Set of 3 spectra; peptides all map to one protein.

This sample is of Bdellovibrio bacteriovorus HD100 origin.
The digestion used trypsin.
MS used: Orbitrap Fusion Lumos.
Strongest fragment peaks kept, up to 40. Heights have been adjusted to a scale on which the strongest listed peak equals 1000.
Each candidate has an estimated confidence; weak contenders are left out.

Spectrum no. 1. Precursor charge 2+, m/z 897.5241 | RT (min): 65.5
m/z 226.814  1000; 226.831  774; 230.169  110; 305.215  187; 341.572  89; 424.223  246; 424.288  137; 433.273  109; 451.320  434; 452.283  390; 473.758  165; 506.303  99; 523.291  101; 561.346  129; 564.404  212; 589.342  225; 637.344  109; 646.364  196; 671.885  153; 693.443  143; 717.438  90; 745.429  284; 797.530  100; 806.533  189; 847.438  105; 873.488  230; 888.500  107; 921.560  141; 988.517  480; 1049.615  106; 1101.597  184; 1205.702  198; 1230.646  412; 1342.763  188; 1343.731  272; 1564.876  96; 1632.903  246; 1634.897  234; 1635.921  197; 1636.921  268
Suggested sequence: [+304.2071]-FHGVQDIEIK[+304.2071], 99%
Fragment matches: 988.517 -> b6 | 451.320 -> y1 | 1230.646 -> b8 | 452.283 -> b1 | 745.429 -> b4 | 1343.731 -> b9 | 873.488 -> b5 | 589.342 -> b2 | 564.404 -> y2 | 1205.702 -> y8 | 646.364 -> b3 | 806.533 -> y4 | 1342.763 -> y9 | 305.215 -> whole tag | 1101.597 -> b7 | 671.885 -> y9^2+ | 693.443 -> y3 | 921.560 -> y5 | 424.288 -> a1 | 561.346 -> a2 | 1049.615 -> y6 | 717.438 -> a4

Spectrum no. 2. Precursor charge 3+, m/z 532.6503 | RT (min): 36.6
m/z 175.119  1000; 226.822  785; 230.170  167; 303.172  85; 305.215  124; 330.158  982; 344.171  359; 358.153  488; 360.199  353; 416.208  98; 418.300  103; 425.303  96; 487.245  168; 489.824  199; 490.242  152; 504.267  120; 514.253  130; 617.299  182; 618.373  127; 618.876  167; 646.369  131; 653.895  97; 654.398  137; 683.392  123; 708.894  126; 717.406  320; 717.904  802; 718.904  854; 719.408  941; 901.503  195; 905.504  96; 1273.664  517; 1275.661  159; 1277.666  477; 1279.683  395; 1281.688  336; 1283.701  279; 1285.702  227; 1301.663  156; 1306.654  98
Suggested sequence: [+304.2071]-LK[+304.2071]EQEANR, 98%
Fragment matches: 175.119 -> y1 | 360.199 -> y3 | 617.299 -> y5 | 618.876 -> b5^2+ | 654.398 -> b6^2+ | 305.215 -> whole tag | 418.300 -> b1

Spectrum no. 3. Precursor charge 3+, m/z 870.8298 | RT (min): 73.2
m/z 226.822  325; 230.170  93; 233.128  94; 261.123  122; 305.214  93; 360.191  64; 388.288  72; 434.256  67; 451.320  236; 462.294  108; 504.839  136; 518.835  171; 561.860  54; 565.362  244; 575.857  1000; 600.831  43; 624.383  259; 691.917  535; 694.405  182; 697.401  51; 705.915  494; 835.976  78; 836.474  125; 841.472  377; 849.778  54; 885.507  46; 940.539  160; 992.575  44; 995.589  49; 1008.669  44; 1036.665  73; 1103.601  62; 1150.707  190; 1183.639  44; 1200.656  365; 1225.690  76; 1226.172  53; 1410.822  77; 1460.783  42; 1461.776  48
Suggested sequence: [+304.2071]-EK[+304.2071]GINPYPYVFENK[+304.2071], 99%
Fragment matches: 575.857 -> b5^2+ | 705.915 -> b7^2+ | 841.472 -> y4 | 1200.656 -> y7 | 624.383 -> b6^2+ | 565.362 -> y2 | 451.320 -> y1 | 1150.707 -> b5 | 694.405 -> y3 | 518.835 -> b4^2+ | 940.539 -> y5 | 836.474 -> b9^2+ isotope | 261.123 -> internal PY | 462.294 -> b3^2+ | 233.128 -> internal PY-CO | 305.214 -> whole tag | 835.976 -> b9^2+ | 1410.822 -> b7 | 1036.665 -> b4 | 434.256 -> b1 | 360.191 -> internal PYV | 1103.601 -> y6 | 697.401 -> b7-NH3^2+ | 1461.776 -> y9 isotope | 885.507 -> b10^2+ | 1008.669 -> a4 | 1183.639 -> y7-NH3 | 600.831 -> y7^2+ | 1460.783 -> y9

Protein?
Lysine--tRNA ligase (lysS, Q6MKP9).

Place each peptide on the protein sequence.
EKGINPYPYVFENK (33-46), FHGVQDIEIK (159-168), LKEQEANR (440-447).

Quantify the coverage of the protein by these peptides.
32 of the 504 residues, or 6%.